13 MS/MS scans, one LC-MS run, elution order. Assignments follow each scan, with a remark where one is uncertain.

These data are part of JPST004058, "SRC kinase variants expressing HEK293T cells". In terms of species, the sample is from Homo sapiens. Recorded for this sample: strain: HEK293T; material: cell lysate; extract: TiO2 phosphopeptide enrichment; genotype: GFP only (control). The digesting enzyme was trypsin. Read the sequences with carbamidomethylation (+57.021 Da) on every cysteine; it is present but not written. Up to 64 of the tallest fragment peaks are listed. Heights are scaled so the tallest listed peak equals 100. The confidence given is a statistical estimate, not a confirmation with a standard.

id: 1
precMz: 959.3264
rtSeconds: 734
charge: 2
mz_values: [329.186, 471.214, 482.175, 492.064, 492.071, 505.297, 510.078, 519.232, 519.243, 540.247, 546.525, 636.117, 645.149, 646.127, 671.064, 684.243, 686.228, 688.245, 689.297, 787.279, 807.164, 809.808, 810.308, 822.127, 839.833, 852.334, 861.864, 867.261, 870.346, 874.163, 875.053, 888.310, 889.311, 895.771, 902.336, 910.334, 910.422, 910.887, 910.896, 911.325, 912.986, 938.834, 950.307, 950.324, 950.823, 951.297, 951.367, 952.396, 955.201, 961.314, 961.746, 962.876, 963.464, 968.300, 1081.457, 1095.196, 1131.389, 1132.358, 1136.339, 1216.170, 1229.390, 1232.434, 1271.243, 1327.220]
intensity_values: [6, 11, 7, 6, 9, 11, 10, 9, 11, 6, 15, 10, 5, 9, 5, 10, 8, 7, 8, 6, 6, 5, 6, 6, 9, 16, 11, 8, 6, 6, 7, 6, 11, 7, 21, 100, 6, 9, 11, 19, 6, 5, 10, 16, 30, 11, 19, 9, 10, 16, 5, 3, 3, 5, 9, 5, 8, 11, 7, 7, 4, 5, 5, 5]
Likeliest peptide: KSDAS(ph)DMNSDTS(ph)PSCR (low); else KSDASDMNS(ph)DTS(ph)PSCR (very low); else KS(ph)DASDMNSDTS(ph)PSCR (very low)
The peaks do not settle the modification site.
Matched peaks (first sequence):
910.334: precursor-H3PO4++
950.823: precursor-NH3++
950.324: precursor-H2O++
471.214: b5-H3PO4
519.232: y4
686.228: y5
689.297: y6-H3PO4
787.279: y6
1232.434: b11

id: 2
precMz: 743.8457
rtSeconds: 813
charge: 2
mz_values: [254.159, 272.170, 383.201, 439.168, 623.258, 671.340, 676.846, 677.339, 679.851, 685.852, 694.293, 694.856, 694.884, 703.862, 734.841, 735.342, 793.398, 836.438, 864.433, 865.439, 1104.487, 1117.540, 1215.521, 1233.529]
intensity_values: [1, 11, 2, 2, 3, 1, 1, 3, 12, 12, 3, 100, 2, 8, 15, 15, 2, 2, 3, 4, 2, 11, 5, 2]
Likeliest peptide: RPEGPGAQAPSS(ph)PR (high)
Elemental formula: C58H96N21O23P; Explained intensity: 81%; Protein: Alpha-taxilin (TXLNA, P40222)
Matched peaks:
694.856: precursor-H3PO4++
735.342: precursor-NH3++
734.841: precursor-H2O++
1117.540: b12-H3PO4
272.170: y2
1215.521: b12
623.258: y5
864.433: b9
694.293: y6
1233.529: y12
836.438: a9
1104.487: y11
383.201: b3
793.398: b8
439.168: y3
254.159: b2

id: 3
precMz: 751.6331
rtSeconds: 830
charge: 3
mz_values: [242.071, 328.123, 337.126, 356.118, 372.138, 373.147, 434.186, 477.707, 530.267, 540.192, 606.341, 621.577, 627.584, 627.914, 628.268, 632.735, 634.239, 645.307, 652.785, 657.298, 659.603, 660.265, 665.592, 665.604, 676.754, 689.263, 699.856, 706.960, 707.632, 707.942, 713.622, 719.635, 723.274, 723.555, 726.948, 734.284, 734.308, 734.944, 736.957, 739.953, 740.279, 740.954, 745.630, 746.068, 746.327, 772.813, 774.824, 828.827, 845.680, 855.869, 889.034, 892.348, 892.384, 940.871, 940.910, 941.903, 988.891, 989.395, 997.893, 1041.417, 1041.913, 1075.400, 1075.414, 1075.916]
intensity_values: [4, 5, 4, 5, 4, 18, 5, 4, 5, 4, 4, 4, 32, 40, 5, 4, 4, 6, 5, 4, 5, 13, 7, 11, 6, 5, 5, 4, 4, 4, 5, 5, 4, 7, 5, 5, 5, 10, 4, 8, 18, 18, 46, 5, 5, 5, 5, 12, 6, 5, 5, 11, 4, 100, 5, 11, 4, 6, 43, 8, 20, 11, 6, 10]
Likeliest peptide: NGSNPETTTSGGCHS(ph)PEDTPK (moderate); else NGSNPETTTSGGCHSPEDT(ph)PK (very low)
The peaks do not settle the modification site.
Protein: Golgin subfamily A member 2 (GOLGA2, Q08379)
Matched peaks (first sequence):
940.871: y17++
745.630: precursor-H2O+++
997.893: y18++
373.147: b4
892.348: y16++
1041.417: y19++
989.395: y18-H2O++ isotope
356.118: b4-NH3
988.891: y18-H2O++
632.735: y11++

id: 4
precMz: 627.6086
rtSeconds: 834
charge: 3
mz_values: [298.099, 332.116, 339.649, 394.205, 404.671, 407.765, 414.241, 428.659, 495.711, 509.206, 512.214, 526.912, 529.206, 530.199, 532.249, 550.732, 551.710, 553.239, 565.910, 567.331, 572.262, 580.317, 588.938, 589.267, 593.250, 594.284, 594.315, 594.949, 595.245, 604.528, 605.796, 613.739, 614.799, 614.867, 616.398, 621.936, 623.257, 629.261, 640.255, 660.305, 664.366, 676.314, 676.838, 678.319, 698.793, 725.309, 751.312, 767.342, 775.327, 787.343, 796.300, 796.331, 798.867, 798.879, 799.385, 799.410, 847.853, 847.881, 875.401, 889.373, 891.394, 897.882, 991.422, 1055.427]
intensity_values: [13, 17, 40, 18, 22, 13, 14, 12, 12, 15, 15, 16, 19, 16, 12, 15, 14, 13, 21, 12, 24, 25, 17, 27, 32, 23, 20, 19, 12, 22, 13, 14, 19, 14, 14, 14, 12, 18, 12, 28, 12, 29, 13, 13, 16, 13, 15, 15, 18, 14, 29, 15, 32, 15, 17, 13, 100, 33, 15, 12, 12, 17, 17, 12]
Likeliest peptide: SVSSASEHSTTEPS(ph)PAAR (low)
Matched peaks:
847.853: y16++
339.649: y6++
593.250: b12-H2O++
798.867: y16-H3PO4++
676.314: y13-H3PO4++
580.317: y6-H3PO4
594.949: precursor-H3PO4+++
991.422: y9-H2O
767.342: b8-H2O
414.241: y4
621.936: precursor-NH3+++
725.309: y13++

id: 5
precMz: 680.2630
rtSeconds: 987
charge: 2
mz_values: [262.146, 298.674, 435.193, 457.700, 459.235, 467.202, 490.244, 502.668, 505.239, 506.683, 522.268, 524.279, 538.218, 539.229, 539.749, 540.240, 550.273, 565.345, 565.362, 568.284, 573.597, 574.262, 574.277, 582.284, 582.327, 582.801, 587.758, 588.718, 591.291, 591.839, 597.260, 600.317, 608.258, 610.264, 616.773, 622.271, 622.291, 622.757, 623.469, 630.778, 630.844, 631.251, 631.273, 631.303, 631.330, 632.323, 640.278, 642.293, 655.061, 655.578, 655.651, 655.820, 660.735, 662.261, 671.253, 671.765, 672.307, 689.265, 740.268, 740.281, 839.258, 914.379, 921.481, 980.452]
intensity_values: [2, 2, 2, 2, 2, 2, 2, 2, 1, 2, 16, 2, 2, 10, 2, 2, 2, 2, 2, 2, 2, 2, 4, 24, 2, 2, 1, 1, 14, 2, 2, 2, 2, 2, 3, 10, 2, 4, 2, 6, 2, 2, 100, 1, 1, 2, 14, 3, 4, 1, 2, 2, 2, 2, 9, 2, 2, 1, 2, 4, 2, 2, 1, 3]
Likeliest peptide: SPYS(ph)RS(ph)PYSR (high); else SPY(ph)SRS(ph)PYSR (very low)
The peaks do not settle the modification site.
Elemental formula: C52H80N16O23P2; Explained intensity: 52%; Protein: Serine/arginine-rich splicing factor 8 (SRSF8, Q9BRL6)
Matched peaks (first sequence):
631.273: precursor-H3PO4++
522.268: y4
591.291: y5-H3PO4
539.229: y8-H3PO4++
671.253: b5
740.281: b6-H3PO4
914.379: y7-H3PO4
506.683: y7++
457.700: y7-H3PO4++
262.146: y2
505.239: y4-NH3
689.265: y5
587.758: y9-H3PO4++

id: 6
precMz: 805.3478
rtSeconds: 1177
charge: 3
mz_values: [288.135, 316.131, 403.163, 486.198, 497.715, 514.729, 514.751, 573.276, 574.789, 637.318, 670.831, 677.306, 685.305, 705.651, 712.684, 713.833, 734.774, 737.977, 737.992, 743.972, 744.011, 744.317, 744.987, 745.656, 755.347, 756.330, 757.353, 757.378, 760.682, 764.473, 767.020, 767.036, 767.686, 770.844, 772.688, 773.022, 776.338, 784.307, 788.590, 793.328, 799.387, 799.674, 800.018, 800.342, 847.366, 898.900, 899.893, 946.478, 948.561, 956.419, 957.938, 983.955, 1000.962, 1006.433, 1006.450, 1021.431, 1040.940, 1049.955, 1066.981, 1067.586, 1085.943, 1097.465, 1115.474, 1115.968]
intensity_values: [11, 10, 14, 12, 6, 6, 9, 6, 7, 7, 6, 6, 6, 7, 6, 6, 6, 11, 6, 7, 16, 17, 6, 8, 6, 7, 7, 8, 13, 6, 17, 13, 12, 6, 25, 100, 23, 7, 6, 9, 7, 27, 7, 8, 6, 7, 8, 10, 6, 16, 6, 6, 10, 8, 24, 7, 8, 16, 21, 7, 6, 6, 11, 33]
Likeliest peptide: SPMSTNSSVHTGS(ph)DVEQDAEKK (low); else SPMSTNSSVHT(ph)GSDVEQDAEKK (very low); else SPMSTNSS(ph)VHTGSDVEQDAEKK (very low); else SPMSTNS(ph)SVHTGSDVEQDAEKK (very low)
The peaks do not settle the modification site.
Protein: MYND-type zinc finger-containing chromatin reader ZMYND8 (ZMYND8, Q9ULU4)
Matched peaks (first sequence):
799.674: precursor-NH3+++
772.688: precursor-H3PO4+++
776.338: y21+++
1049.955: y19++
403.163: b4
486.198: b5-H2O
288.135: a3
1115.474: y20++
1000.962: y19-H3PO4++
316.131: b3
946.478: y8
1040.940: y19-H2O++
1006.433: y18++
898.900: y16++
784.307: b15++
1021.431: b20-H3PO4++
514.729: b10++
734.774: b14++

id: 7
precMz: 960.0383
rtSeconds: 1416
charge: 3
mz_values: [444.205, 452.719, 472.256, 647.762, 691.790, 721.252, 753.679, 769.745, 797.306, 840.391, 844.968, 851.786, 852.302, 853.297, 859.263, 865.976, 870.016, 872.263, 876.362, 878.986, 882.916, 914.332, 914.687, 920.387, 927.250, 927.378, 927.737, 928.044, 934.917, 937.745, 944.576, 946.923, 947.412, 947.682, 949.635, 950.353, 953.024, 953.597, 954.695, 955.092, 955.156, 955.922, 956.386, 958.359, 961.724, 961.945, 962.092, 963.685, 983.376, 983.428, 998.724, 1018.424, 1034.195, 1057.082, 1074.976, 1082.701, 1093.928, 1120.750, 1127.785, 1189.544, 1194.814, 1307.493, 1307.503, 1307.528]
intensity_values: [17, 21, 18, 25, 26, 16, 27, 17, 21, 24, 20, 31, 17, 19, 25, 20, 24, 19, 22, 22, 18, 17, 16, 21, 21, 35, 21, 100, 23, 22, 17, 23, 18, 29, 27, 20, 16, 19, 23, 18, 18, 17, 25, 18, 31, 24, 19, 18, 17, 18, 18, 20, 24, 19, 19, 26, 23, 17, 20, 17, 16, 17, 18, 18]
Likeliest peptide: HQEVQDQDPVFQGS(ph)DSSGYQS(ph)DHK (very low); else HET(ph)SCDQSEGSGSSEEDEWRSDRK (very low); else HQEVQDQDPVFQGSDSS(ph)GYQS(ph)DHK (very low); else HQEVQDQDPVFQGSDS(ph)SGYQS(ph)DHK (very low)
Matched peaks (first sequence):
927.378: precursor-H3PO4+++
851.786: y14++
958.359: y17-H3PO4++
769.745: y13-NH3++
914.332: y7
983.376: y8-H2O

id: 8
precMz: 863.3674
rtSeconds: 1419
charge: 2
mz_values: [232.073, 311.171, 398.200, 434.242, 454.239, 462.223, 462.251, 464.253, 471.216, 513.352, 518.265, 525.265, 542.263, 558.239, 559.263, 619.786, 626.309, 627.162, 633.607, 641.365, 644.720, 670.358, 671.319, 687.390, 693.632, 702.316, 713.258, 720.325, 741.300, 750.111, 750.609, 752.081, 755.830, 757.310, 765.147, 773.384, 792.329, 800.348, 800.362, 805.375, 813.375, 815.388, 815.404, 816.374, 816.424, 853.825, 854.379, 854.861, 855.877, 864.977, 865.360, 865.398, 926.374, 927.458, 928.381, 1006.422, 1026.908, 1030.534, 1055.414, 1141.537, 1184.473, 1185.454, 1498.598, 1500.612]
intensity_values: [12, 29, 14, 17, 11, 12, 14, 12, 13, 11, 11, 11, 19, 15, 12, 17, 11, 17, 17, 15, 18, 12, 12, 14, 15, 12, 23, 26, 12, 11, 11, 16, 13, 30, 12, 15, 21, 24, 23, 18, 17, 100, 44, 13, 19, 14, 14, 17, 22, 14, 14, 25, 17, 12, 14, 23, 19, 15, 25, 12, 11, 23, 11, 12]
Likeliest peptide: AAAAAWEEPS(ph)SGNGTAR (low); else AAAAAWEEPSS(ph)GNGTAR (low)
The peaks do not settle the modification site.
Protein: Protein RCC2 (RCC2, Q9P258)
Matched peaks (first sequence):
1055.414: y10
800.362: b8
792.329: y15++
542.263: b6
854.861: precursor-NH3++
926.374: y9
671.319: b7
1184.473: y11
518.265: y5

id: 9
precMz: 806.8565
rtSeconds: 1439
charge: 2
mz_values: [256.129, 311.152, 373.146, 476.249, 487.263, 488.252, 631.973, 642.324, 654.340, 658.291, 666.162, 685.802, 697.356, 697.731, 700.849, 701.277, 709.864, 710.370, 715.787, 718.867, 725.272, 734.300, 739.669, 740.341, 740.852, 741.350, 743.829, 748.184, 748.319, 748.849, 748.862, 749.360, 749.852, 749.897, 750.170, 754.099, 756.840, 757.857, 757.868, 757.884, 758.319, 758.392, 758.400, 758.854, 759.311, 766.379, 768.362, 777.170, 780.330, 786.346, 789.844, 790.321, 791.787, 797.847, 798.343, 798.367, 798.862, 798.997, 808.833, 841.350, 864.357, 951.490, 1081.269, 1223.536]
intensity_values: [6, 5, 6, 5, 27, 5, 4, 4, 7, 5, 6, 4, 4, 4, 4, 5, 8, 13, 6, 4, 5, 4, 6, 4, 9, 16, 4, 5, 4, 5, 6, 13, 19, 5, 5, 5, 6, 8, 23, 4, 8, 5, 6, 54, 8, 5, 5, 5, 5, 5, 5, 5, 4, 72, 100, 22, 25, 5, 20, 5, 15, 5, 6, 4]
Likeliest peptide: QNFSSQS(ph)LEHVEK (moderate); else QNFSS(ph)QSLEHVEK (very low)
The peaks do not settle the modification site.
Protein: DNA excision repair protein ERCC-6-like (ERCC6L, Q2NKX8)
Matched peaks (first sequence):
798.343: precursor-NH3++
797.847: precursor-H2O++
757.868: precursor-H3PO4++
373.146: b3-NH3
476.249: y8-H3PO4++
951.490: y8-H3PO4
685.802: y11++
734.300: y12-NH3++
1223.536: y10

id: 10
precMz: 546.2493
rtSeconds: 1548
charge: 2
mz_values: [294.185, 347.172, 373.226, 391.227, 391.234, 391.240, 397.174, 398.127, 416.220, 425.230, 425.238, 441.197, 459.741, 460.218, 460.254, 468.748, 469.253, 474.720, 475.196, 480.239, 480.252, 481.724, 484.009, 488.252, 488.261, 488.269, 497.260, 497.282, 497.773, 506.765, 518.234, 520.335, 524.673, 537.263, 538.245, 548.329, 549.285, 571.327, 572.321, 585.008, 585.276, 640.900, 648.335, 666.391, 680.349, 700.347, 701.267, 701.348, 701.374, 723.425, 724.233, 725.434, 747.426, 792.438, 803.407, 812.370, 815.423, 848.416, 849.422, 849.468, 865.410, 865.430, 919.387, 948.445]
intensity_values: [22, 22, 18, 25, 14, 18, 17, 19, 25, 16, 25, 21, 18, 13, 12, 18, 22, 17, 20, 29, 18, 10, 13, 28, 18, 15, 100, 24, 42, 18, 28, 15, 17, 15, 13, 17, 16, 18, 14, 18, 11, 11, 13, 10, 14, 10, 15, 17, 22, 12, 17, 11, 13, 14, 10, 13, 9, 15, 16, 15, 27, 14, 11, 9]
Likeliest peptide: GSGS(ph)GFKPFK (high); else GS(ph)GSGFKPFK (very low)
The peaks do not settle the modification site.
Elemental formula: C47H71N12O16P; Explained intensity: 25%; Protein: SAFB-like transcription modulator (SLTM, Q9NWH9)
Matched peaks (first sequence):
497.260: precursor-H3PO4++
425.238: y8-H3PO4++
294.185: y2
475.196: b6-H3PO4
373.226: y3-H2O
468.748: y9-H3PO4++
701.267: b7
849.468: y8-H3PO4
792.438: y7-H3PO4
391.234: y3
723.425: y6
700.347: b8-H3PO4
666.391: y5

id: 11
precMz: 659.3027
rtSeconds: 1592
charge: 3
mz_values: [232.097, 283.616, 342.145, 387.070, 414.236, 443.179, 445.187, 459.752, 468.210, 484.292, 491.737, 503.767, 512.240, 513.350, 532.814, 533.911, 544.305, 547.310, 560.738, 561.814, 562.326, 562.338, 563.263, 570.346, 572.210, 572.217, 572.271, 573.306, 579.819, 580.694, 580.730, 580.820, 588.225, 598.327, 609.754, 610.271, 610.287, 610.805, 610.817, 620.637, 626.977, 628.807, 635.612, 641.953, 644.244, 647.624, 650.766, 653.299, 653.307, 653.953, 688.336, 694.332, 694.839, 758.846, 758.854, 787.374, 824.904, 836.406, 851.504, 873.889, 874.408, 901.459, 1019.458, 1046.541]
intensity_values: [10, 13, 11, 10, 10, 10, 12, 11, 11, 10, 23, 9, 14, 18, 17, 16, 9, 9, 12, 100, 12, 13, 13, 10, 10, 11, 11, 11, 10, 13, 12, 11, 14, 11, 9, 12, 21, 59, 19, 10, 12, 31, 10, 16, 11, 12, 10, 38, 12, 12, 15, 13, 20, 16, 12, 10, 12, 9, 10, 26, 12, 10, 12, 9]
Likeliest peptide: QTETEMLYGSAPRT(ph)PSK (low); else QTETEMLYGSAPRTPS(ph)K (low)
The peaks do not settle the modification site.
Protein: Protein regulator of cytokinesis 1 (PRC1, O43663)
Matched peaks (first sequence):
653.299: precursor-H2O+++
628.807: y11++
873.889: y15++
694.839: y12++ isotope
758.846: y13++
694.332: y12++
563.263: y10-H2O++
824.904: y15-H3PO4++
572.217: b5-NH3
572.271: y10++
414.236: y4-H3PO4
443.179: b4-NH3
579.819: y11-H3PO4++
570.346: y5-H3PO4
836.406: y7

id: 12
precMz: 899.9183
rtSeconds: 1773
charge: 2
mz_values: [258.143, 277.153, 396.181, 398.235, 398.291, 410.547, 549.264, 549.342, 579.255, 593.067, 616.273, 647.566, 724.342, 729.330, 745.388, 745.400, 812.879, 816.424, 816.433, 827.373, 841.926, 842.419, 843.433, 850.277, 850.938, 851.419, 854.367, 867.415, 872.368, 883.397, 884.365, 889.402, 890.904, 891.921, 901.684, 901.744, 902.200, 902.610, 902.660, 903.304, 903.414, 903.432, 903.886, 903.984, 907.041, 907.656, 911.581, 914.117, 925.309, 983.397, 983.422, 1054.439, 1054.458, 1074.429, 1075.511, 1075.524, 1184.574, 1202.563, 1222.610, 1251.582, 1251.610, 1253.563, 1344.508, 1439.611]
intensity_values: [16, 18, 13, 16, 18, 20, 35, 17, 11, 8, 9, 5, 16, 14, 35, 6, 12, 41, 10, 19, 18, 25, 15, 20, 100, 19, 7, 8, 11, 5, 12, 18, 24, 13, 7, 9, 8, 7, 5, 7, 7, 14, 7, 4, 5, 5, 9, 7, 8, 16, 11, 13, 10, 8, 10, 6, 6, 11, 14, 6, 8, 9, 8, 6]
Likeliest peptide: KSS(ph)LTQEEAPVSWEK (very low); else KS(ph)SLTQEEAPVSWEK (very low); else KSSLT(ph)QEEAPVSWEK (very low)
The peaks do not settle the modification site.
Protein: Putative Polycomb group protein ASXL2 (ASXL2, Q76L83)
Matched peaks (first sequence):
850.938: precursor-H3PO4++
816.424: y7
745.388: y6
549.264: y4
890.904: precursor-H2O++
258.143: y2-H2O
983.397: b8
398.235: b4-H3PO4
1054.439: b9
1202.563: y10
579.255: b5-H2O
854.367: b7
1184.574: y10-H2O

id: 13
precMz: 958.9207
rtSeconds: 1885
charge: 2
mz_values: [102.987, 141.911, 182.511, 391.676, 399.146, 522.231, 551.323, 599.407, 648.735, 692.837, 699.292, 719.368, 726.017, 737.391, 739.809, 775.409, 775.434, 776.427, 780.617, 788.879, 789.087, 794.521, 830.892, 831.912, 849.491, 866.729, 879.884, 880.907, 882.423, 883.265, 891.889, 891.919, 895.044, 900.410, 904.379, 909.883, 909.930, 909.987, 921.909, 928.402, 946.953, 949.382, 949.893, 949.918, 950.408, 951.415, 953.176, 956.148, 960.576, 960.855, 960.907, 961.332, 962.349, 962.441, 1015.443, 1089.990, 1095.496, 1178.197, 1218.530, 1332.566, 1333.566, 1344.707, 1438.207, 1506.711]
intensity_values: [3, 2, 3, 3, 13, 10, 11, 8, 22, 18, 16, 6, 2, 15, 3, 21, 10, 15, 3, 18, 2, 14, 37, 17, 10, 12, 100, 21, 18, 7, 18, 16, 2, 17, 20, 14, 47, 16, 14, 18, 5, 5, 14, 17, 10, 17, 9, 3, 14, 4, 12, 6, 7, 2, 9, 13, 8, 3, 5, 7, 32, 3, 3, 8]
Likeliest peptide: GTPGPDSSGSLGS(ph)GEFTGVK (moderate); else GTPGPDSSGS(ph)LGSGEFTGVK (very low); else GTPGPDSSGSLGSGEFT(ph)GVK (very low)
The peaks do not settle the modification site.
Protein: Epidermal growth factor receptor substrate 15-like 1 (EPS15L1, Q9UBC2)
Matched peaks (first sequence):
879.884: y18++
909.930: precursor-H3PO4++
830.892: y18-H3PO4++
904.379: y8
949.918: precursor-H2O++
699.292: b8
737.391: y7
921.909: y19-NH3++
551.323: y5
950.408: precursor-NH3++
1506.711: y16-H3PO4
719.368: y7-H2O
1218.530: y12